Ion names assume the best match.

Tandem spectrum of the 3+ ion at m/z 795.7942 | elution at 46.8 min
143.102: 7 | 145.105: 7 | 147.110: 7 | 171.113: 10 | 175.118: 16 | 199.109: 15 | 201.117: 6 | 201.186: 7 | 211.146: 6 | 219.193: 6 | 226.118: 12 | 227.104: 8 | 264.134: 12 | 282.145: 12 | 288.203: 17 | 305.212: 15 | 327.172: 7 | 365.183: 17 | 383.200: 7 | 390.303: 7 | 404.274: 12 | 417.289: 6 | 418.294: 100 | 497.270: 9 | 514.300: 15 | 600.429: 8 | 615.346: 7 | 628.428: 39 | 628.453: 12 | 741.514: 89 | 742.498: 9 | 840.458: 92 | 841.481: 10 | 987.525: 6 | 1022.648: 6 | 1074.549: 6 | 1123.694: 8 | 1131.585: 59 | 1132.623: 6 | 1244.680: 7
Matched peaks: 175.118 y1 +R, 288.203 y2 +L, 514.300 y4 +PE, 615.346 y5 +T, 840.458 y7 +PQ, 987.525 y8 +F, 1074.549 y9 +S, 1131.585 y10 +G, 1244.680 y11 +I, 418.294 b1 +(itraq8)-L, 628.428 b3 +PI, 741.514 b4 +L, 497.270 y4-NH3, 1022.648 b7-H2O, 1123.694 b8-H2O, 390.303 a1, 600.429 a3, 171.113 internal-IG, 199.109 internal-PT, 211.146 internal-PI, 226.118 internal-PQ, 227.104 internal-PE, 305.212 tag ion
Rank 1: (itraq8)-LPILPTTTIGSFPQTPELR
Confidence: very high, 99%
Mass error: -0.6 ppm
Cleavages seen: 12 of 18
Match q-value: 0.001
Measured neutral mass: 2384.361 Da
Order taken from the database: P2-I3, P5-T8, P13-Q14, P16-E17

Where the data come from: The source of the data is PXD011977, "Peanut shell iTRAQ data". Sample from Arachis hypogaea. Experimental condition: run type: fraction series; material: shell; extract: high-pH reversed-phase peptide fraction; itraq channels: mixed treatment conditions. Protein cleavage by trypsin. Recorded on TripleTOF 5600.